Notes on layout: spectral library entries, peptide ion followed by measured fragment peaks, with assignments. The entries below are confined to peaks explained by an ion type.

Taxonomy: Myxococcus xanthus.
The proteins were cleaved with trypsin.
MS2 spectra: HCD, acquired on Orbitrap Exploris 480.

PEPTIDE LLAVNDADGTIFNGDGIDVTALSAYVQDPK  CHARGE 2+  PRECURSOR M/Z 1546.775
    298.212 (336) (b3)
    359.193 (178) (y3)
    369.285 (147) (a4)
    397.282 (96) (b4)
    400.185 (127) (int(AVND))
    487.251 (347) (y4)
    511.322 (83) (b5)
    586.327 (404) (y5)
    609.329 (80) (b6-NH3)
    626.354 (81) (b6)
    680.370 (83) (b7-NH3)
    697.397 (69) (b7)
    749.384 (363) (y6)
    812.415 (185) (b8)
    820.431 (334) (y7)
    907.452 (999) (y8)
    952.467 (221) (b10-H2O)
    970.491 (189) (b10)
    1020.534 (401) (y9)
    1065.563 (250) (b11-H2O)
    1083.570 (140) (b11)
    1091.578 (457) (y10)
    1192.622 (609) (y11)
    1406.716 (428) (y13)
    1519.782 (105) (y14)
    1576.818 (406) (y15)
    1686.854 (96) (b17)
    1691.851 (145) (y16)
    1748.885 (437) (y17)
    1862.907 (360) (y18)
    1900.945 (96) (b19)
    2009.962 (684) (y19)
    2106.047 (84) (y20-NH3)
    2123.098 (168) (y20)
Reliability: very high, 99%

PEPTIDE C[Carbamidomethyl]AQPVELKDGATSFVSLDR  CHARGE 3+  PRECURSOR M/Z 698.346
    326.171 (206) (int(PVE))
    343.106 (65) (b3-NH3)
    360.134 (493) (b3)
    439.255 (102) (int(PVEL))
    490.260 (219) (y4)
    589.331 (188) (y5)
    648.328 (64) (y12^2)
    692.350 (58) (p-H2O^3)
    704.880 (101) (y13^2)
    736.405 (113) (y6)
    769.401 (109) (y14^2)
    810.424 (81) (y15-NH3^2)
    823.430 (180) (y7)
    858.450 (120) (y16-H2O^2)
    867.457 (999) (y16^2)
    922.485 (142) (y17-H2O^2)
    922.976 (315) (y17-NH3^2)
    1052.539 (167) (y10)
    1167.561 (281) (y11)
    1295.662 (150) (y12)
Reliability: very high, 99%

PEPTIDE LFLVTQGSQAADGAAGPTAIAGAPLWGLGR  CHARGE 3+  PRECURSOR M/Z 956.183
    252.135 (88) (int(PTA-H2O))
    256.129 (75) (int(GPT))
    261.160 (193) (b2)
    270.145 (77) (int(PTA))
    327.164 (60) (int(AGPT))
    374.244 (208) (b3)
    383.228 (40) (int(PTAI))
    399.735 (44) (y7^2)
    402.245 (123) (y4)
    445.315 (44) (a4)
    473.312 (131) (b4)
    511.290 (62) (int(PTAIAG))
    556.346 (34) (b5-H2O)
    574.358 (46) (b5)
    588.326 (66) (y5)
    684.408 (46) (b6-H2O)
    690.396 (104) (y14^2)
    702.423 (76) (b6)
    710.396 (35) (y15-NH3^2)
    718.909 (38) (y15^2)
    798.463 (716) (y7)
    869.503 (224) (y8)
    926.520 (999) (y9)
    974.528 (64) (b9)
    997.558 (856) (y10)
    1045.563 (90) (b10)
    1110.643 (410) (y11)
    1116.604 (75) (b11)
    1181.680 (121) (y12)
    1231.633 (56) (b12)
    1282.718 (39) (y13)
    1288.663 (49) (b13)
    1341.675 (44) (b14-H2O)
    1359.682 (103) (b14)
    1379.783 (153) (y14)
    1412.716 (49) (b15-H2O)
    1430.732 (163) (b15)
    1436.802 (120) (y15)
    1469.727 (37) (b16-H2O)
    1487.745 (130) (b16)
    1507.830 (38) (y16)
Reliability: very high, 99%

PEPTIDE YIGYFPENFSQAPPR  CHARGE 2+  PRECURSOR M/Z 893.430
    277.154 (126) (b2)
    283.144 (36) (int(YF-CO))
    311.139 (25) (int(YF))
    334.176 (231) (b3)
    341.145 (27) (int(PEN))
    368.158 (106) (int(GYF))
    369.224 (202) (y3)
    440.259 (67) (y4)
    469.245 (183) (a4)
    481.246 (35) (int(IGYF))
    497.242 (77) (b4)
    571.783 (149) (y10^2)
    644.304 (33) (b5)
    645.316 (116) (y11^2)
    655.352 (56) (y6)
    802.422 (47) (y7)
    884.432 (30) (p-H2O^2)
    916.459 (78) (y8)
    1045.506 (55) (y9)
    1142.558 (999) (y10)
    1289.624 (301) (y11)
    1452.690 (41) (y12)
    1509.712 (211) (y13)
Reliability: very high, 99%